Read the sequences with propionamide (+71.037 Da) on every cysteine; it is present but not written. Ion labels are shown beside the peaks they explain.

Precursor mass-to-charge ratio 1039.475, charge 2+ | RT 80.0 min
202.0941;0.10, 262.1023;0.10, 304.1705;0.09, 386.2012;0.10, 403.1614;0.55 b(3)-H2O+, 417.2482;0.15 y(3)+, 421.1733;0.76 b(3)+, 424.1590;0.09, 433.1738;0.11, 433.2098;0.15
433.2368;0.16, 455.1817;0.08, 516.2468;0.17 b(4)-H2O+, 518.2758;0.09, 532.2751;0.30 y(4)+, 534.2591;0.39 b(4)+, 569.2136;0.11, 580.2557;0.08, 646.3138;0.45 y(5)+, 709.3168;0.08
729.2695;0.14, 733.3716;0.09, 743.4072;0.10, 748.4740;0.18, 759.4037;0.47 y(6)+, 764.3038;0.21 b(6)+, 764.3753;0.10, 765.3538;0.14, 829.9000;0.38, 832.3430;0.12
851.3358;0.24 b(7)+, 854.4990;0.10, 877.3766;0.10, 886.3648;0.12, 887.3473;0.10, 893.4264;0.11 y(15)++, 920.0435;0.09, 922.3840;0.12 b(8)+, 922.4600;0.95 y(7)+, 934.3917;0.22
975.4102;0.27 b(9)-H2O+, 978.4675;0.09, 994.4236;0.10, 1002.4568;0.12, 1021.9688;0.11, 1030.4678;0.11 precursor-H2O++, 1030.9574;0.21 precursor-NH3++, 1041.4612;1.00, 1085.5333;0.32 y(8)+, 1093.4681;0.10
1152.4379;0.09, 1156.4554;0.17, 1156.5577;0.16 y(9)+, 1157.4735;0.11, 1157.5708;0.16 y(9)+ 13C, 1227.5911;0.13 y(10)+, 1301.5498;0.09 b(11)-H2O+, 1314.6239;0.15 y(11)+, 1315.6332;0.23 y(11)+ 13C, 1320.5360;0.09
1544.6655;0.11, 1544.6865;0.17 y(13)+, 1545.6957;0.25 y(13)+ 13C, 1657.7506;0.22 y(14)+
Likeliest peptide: EYQLN[Deamidated]DSAAYYLNDLER (prob. 0.95)
PTMs: deamidation on N5
Elemental formula: C91H132N22O34
Explained intensity: 57%
Bond coverage: 12 of 16
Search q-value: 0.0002
Measured neutral mass: 2076.935 Da

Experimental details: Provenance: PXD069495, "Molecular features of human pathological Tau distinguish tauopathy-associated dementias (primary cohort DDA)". Sample organism: Homo sapiens. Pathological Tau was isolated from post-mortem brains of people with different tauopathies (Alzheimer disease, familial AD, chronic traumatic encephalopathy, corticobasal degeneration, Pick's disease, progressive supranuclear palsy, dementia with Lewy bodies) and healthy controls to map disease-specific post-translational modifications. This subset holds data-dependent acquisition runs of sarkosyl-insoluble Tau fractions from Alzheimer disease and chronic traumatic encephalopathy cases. The peptides result from digestion with trypsin. For these measurements the instrument was timsTOF Pro.